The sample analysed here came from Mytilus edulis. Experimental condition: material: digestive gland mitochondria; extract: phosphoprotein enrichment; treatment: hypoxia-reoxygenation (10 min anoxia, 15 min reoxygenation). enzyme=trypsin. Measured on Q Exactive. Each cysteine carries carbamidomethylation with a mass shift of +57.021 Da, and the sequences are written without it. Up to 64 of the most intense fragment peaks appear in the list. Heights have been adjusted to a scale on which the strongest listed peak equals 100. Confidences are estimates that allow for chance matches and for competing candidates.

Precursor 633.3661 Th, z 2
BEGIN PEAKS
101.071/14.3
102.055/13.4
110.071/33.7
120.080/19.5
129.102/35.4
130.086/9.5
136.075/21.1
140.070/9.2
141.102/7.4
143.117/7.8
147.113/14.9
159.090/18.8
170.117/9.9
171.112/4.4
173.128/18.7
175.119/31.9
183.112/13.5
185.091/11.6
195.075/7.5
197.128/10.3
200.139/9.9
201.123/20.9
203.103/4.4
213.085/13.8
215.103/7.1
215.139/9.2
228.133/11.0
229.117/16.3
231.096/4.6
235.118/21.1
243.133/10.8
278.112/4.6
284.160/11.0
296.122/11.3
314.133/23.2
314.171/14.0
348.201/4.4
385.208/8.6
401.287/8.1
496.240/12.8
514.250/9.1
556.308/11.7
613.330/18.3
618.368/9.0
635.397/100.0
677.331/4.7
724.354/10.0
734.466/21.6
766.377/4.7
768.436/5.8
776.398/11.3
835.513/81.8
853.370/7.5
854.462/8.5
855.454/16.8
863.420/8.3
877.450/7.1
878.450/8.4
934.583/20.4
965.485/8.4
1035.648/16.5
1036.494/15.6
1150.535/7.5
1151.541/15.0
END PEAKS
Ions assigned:
| m/z | ion |
|---|---|
| 175.119 | y1 +R |
| 401.287 | y3 +LI |
| 635.397 | y5 +PH |
| 734.466 | y6 +V |
| 835.513 | y7 +T |
| 934.583 | y8 +V |
| 231.096 | b2 +ET |
| 618.368 | y5-NH3 |
| 213.085 | b2-H2O |
| 314.133 | b3-H2O |
| 514.250 | b5-H2O |
| 102.055 | a1 |
| 203.103 | a2 |
| 173.128 | internal TV-CO |
| 183.112 | internal TV-H2O |
| 197.128 | internal VP |
| 201.123 | internal TV |
| 235.118 | internal PH |
| 348.201 | internal PHL |
| 110.071 | Imm-H |
Shortlist:
* ETTVTVPHLIR, probability 99%
Mods: none | Chemical formula: C56H96N16O17 | Calculated monoisotopic mass: 1264.7139 Da | Precursor error: +2.9 ppm | Intensity explained: 48% | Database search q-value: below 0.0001 | Source protein: Uncharacterized protein (MEDL_57681, A0A8S3UHQ3) | Residues: 70-80 | Organism: Mytilus edulis | Stretches of unproven order: E1-T2, P7-H8